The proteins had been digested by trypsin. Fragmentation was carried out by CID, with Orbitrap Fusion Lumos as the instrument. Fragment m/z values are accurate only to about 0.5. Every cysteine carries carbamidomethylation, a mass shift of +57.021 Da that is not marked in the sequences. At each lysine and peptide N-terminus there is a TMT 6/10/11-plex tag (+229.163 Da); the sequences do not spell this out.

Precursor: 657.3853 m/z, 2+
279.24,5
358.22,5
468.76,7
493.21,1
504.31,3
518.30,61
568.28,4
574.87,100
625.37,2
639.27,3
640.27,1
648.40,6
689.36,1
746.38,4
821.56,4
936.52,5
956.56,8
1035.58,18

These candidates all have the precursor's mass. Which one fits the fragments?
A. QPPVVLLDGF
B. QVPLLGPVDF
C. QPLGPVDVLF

The answer is C, QPLGPVDVLF. Count the b and y ions that match: 2 for A, 2 for B and 11 for C.

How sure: firm, 99%
Assigned peaks:
279.24 → y2
493.21 → y4
689.36 → y6
746.38 → y7
956.56 → y9
358.22 → b1
568.28 → b3
625.37 → b4
821.56 → b6
936.52 → b7
1035.58 → b8
648.40 → p-18^2